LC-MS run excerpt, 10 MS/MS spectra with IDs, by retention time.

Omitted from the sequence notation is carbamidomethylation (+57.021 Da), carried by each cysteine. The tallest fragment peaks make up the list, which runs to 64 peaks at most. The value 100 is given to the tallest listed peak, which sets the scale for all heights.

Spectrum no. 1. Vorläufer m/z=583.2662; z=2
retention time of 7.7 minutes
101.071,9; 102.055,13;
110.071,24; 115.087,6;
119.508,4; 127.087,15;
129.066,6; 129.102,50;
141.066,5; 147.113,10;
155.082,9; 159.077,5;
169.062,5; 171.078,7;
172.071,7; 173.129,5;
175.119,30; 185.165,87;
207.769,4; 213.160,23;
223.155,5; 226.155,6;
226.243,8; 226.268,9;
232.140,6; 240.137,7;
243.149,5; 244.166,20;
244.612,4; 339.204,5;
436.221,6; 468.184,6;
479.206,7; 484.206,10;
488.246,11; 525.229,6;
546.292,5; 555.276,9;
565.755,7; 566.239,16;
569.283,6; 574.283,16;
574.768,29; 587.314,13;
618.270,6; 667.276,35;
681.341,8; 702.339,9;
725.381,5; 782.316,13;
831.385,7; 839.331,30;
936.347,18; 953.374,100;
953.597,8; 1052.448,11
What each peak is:
175.119 y1 +R
232.140 y2 +G
479.206 y4 +CS
566.239 y5 +S
667.276 y6 +T
782.316 y7 +D
839.331 y8 +G
953.374 y9 +N
1052.448 y10 +V
213.160 b2 +LV
936.347 y9-NH3
468.184 y9-H2O^2
185.165 a2
172.071 int. NG
What it could be:
#1 LVNGDTSCSGR | very high
Molecular formula: C44H76N16O19S | Error: -1.3 ppm | Matched intensity: 49%

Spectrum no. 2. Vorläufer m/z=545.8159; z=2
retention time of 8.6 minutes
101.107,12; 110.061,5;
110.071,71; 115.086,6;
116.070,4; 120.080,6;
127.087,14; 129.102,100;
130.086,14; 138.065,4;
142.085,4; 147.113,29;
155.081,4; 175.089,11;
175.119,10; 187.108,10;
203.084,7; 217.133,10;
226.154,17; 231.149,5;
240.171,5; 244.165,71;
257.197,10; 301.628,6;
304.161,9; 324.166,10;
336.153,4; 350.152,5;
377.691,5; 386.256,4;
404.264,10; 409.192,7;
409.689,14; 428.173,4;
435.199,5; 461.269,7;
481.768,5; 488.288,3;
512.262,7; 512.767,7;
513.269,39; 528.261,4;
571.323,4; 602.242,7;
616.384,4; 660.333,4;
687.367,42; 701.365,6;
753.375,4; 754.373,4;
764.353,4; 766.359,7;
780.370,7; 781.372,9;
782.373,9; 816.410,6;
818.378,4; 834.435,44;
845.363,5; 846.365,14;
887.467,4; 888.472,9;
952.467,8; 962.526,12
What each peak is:
147.113 y1 +K
461.269 y4 +SNL
687.367 y6 +PE
834.435 y7 +F
962.526 y8 +K
481.768 y8^2
257.197 b2 +KK
404.264 b3 +F
129.102 y1-H2O
130.086 y1-NH3
240.171 b2-NH3
386.256 b3-H2O
101.107 a1
120.080 immonium F
What it could be:
#1 KKFPESNLK | very high
Molecular formula: C50H83N13O14 | Error: -0.9 ppm | Matched intensity: 38%

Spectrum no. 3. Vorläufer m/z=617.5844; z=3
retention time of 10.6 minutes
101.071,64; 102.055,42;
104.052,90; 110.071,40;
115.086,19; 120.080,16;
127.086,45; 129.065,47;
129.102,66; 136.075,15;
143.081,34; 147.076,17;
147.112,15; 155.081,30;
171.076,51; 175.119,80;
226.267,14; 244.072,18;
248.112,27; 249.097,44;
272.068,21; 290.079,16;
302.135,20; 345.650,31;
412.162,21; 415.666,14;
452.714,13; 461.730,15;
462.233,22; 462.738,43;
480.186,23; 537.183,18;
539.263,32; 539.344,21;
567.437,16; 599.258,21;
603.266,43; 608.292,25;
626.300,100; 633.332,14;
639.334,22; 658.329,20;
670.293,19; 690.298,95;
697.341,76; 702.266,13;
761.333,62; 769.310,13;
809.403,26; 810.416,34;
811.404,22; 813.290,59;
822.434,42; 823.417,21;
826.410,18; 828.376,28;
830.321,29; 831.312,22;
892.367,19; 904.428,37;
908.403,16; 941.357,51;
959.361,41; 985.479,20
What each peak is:
175.119 y1 +R
603.266 y5
302.135 y5^2
690.298 y6 +S
345.650 y6^2
761.333 y7 +A
892.367 y8 +M
290.079 b2 +EC
702.266 b6
831.312 b7 +E
959.361 b8 +Q
480.186 b8^2
539.263 y5-CH4SO
626.300 y6-CH4SO
828.376 y8-CH4SO
272.068 b2-H2O
537.183 b5-H2O
813.290 b7-H2O
941.357 b8-H2O
102.055 a1
101.071 immonium Q
104.052 immonium M
110.071 immonium H
120.080 immonium F
What it could be:
#1 ECAGHFEQMASGSM[+15.9949]HR | very high
Molecular formula: C73H111N25O26S3 | Error: +1.1 ppm | Matched intensity: 49%

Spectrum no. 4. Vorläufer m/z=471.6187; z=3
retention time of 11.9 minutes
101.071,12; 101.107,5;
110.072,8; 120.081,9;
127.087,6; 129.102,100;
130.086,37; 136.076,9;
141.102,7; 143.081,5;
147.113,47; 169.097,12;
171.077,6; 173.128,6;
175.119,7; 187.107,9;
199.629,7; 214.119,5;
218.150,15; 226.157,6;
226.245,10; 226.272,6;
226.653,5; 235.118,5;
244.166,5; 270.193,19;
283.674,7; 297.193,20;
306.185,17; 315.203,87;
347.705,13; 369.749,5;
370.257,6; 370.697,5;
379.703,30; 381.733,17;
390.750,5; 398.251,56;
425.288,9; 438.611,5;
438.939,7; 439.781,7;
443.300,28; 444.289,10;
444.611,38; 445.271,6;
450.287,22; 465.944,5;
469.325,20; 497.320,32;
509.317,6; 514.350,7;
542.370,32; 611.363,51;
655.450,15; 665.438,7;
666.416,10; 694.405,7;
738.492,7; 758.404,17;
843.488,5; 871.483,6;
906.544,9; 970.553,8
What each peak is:
147.113 y1 +K
218.150 y2 +A
315.203 y3 +P
443.300 y4 +K
542.370 y5 +V
655.450 y6 +L
270.193 b2 +RL
398.251 b3 +Q
199.629 b3^2
497.320 b4 +V
611.363 b5 +N
306.185 b5^2
758.404 b6 +M[+15.9949]
379.703 b6^2
871.483 b7 +L
970.553 b8 +V
129.102 y1-H2O
130.086 y1-NH3
297.193 y3-H2O
425.288 y4-H2O
738.492 y7-CH4SO
127.087 b2-NH3^2
694.405 b6-CH4SO
370.697 b6-H2O^2
370.257 a3
469.325 a4
843.488 a7
450.287 precursor-CH4SO^3
465.944 precursor-NH3^3
141.102 int. PA-CO
169.097 int. PA
214.119 int. VN
226.157 int. KP
101.071 immonium Q
101.107 immonium K
What it could be:
#1 RLQVNM[+15.9949]LVKPAK | very high
Molecular formula: C62H113N19O16S | Error: +0.7 ppm | Matched intensity: 75%

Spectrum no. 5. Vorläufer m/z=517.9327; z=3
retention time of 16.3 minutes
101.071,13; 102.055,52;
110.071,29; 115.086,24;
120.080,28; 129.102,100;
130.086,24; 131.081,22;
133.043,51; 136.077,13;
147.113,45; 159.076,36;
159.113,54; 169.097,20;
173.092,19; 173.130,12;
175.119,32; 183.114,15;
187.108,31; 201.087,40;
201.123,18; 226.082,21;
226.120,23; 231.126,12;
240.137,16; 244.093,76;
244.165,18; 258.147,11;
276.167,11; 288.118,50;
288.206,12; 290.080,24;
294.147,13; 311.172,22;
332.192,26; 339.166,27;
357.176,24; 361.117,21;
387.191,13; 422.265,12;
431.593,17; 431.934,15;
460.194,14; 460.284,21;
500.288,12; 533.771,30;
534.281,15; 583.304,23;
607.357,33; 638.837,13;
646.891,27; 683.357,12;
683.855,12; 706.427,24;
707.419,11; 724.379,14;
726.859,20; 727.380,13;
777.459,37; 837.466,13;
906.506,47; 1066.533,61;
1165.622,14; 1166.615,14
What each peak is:
147.113 y1 +K
332.192 y3 +GQ
460.284 y4 +K
607.357 y5 +F
706.427 y6 +V
777.459 y7 +A
906.506 y8 +E
1066.533 y9 +C
533.771 y9^2
1165.622 y10 +V
583.304 y10^2
683.357 y12^2 +AE
726.859 y13^2 +S
187.108 b2 +VS
258.147 b3 +A
387.191 b4 +E
129.102 y1-H2O
130.086 y1-NH3
169.097 b2-H2O
240.137 b3-H2O
159.113 a2
288.118 int. SAE
361.117 int. CEA
101.071 immonium Q
102.055 immonium E
120.080 immonium F
133.043 immonium C(cam)
683.855 y12^2 M+1
What it could be:
#1 VSAEVCEAVFKGQK | very high
Molecular formula: C67H110N18O22S | Error: -0.0 ppm | Matched intensity: 55%

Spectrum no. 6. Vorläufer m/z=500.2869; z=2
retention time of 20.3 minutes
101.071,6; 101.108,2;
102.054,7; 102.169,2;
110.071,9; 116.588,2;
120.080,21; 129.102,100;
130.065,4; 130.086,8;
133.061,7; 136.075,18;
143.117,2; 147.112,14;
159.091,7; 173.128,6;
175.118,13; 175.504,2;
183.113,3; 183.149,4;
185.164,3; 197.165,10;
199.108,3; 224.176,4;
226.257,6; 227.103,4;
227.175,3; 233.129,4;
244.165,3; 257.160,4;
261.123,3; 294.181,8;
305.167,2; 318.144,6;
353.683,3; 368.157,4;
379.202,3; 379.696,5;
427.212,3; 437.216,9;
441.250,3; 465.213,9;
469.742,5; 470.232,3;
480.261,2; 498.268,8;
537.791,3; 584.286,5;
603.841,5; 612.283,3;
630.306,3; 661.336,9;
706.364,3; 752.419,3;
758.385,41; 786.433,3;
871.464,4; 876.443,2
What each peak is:
147.112 y1 +K
294.181 y2 +F
441.250 y3 +F
498.268 y4 +G
661.336 y5 +Y
758.385 y6 +P
379.696 y6^2
871.464 y7 +I
129.102 y1-H2O
130.086 y1-NH3
480.261 y4-H2O
224.176 b2-H2O
101.108 a1
318.144 int. PYG
368.157 int. YGF
465.213 int. PYGF
612.283 int. PYGFF
120.080 immonium F
136.075 immonium Y
What it could be:
#1 KIPYGFFK | very high
Molecular formula: C52H74N10O10 | Error: +0.3 ppm | Matched intensity: 61%

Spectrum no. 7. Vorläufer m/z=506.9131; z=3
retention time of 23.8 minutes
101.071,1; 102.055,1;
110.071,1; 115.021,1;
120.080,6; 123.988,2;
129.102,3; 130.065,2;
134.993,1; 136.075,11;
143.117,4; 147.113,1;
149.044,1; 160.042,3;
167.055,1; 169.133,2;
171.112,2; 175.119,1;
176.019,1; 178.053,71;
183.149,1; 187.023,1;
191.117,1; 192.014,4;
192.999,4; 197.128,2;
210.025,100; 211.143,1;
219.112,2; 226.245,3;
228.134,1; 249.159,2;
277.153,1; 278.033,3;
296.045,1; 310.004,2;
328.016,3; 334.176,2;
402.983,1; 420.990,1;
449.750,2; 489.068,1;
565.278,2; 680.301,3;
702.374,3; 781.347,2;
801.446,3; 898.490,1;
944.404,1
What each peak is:
175.119 y1 +R
565.278 y4 +ENF
680.301 y5 +D
781.347 y6 +T
944.404 y7 +Y
171.112 b2 +AV
334.176 b3 +Y
143.117 a2
101.071 immonium Q
102.055 immonium E
120.080 immonium F
136.075 immonium Y
What it could be:
#1 AVYLQYTDENFR | high
Molecular formula: C69H99N17O22 | Error: +1.6 ppm | Matched intensity: 13%

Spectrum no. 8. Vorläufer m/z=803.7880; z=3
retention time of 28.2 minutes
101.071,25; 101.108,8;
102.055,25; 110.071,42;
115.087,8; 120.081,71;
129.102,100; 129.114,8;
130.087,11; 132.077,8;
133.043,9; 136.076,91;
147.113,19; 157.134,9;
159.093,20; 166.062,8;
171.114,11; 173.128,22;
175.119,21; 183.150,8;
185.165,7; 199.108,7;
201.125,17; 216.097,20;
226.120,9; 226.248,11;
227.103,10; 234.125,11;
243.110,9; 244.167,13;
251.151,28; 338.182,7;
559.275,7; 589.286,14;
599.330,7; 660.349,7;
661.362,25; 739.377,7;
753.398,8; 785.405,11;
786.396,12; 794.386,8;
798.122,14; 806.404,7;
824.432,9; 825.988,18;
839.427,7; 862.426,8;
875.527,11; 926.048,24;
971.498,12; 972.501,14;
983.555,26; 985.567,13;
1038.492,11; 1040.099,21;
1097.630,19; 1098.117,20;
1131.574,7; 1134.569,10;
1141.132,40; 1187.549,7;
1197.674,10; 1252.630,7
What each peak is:
175.119 y1 +R
985.567 y10
1197.674 y12 +PD
599.330 y12^2
825.988 y16^2
875.527 y17^2 +V
926.048 y18^2 +T
983.555 y19^2 +D
1040.099 y20^2 +L
1097.630 y21^2 +D
1141.132 y22^2 +S
559.275 b5
199.108 b2-NH3
101.108 a1
798.122 precursor-NH3^3
216.097 int. GSA
129.114 immonium R
What it could be:
#1 KSDLDTVALLRPDGSAVAVVLNR | high
Molecular formula: C104H181N31O34 | Error: +1.4 ppm | Matched intensity: 25%

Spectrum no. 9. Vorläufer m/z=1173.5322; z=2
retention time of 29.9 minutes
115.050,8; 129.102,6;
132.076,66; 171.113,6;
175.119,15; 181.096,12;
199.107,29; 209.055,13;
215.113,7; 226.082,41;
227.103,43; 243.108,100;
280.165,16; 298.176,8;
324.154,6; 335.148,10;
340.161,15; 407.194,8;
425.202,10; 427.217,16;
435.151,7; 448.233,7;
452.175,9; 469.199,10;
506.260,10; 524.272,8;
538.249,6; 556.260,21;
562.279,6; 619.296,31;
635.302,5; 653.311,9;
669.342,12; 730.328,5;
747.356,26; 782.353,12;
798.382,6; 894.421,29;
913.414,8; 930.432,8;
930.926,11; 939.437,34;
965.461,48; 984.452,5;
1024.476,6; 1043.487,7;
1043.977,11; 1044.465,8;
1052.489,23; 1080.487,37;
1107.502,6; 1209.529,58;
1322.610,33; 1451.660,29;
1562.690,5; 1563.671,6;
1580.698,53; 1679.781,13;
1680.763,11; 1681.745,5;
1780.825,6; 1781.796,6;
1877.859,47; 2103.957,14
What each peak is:
175.119 y1 +R
335.148 y2 +C
448.233 y3 +L
562.279 y4 +N
619.296 y5 +G
747.356 y6 +Q
894.421 y7 +F
965.461 y8 +A
1080.487 y9 +D
1209.529 y10 +E
1322.610 y11 +I
1451.660 y12 +E
1580.698 y13 +E
1679.781 y14 +V
1780.825 y15 +T
1877.859 y16 +P
939.437 y16^2
2103.957 y18 +PE
1052.489 y18^2
243.108 b2 +NQ
340.161 b3 +P
469.199 b4 +E
730.328 y6-NH3
1562.690 y13-H2O
1563.671 y13-NH3
930.432 y16-H2O^2
930.926 y16-NH3^2
1043.487 y18-H2O^2
1043.977 y18-NH3^2
1107.502 y19-H2O^2
226.082 b2-NH3
452.175 b4-NH3
215.113 a2
171.113 int. PT-CO
181.096 int. PT-H2O
199.107 int. PT
227.103 int. PE
280.165 int. PTV-H2O
298.176 int. PTV
324.154 int. PEP
425.202 int. PEPT
427.217 int. EPTV
524.272 int. PEPTV
556.260 int. PTVEE
653.311 int. PEPTVE
669.342 int. PTVEEI
What it could be:
#1 NQPEPTVEEIEDAFQGNLCR | very high
Molecular formula: C98H152N28O37S | Error: -4.1 ppm | Matched intensity: 83%

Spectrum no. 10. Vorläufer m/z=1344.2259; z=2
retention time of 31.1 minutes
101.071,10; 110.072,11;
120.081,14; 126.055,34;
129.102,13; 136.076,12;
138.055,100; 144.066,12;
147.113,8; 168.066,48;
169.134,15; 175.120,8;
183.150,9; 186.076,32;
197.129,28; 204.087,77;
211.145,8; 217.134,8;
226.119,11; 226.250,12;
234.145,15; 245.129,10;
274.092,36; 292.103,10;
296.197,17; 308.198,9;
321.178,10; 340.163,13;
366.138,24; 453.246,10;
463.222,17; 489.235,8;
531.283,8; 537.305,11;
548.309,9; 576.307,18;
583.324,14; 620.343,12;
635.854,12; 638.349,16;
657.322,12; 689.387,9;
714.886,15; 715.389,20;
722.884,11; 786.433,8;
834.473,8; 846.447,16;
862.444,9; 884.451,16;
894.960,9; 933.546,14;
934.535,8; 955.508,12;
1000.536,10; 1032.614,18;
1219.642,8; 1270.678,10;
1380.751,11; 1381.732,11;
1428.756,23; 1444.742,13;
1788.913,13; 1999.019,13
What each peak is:
147.113 y1 +K
234.145 y2 +S
321.178 y3 +S
1219.642 y12
846.447 y17^2
1788.913 y18 +P
894.960 y18^2
1999.019 y20 +PL
463.222 b4
576.307 b5 +I
689.387 b6 +L
786.433 b7 +P
129.102 y1-H2O
1444.742 y15-NH3
548.309 a5
101.071 immonium Q
136.076 immonium Y
What it could be:
#1 YGIEILPLPVMGGQSQASDVVIVSSK | high
Molecular formula: C120H199N29O38S | Error: +4.5 ppm | Matched intensity: 19%

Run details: Digestion protease: trypsin. MS instrument: Orbitrap Exploris 480.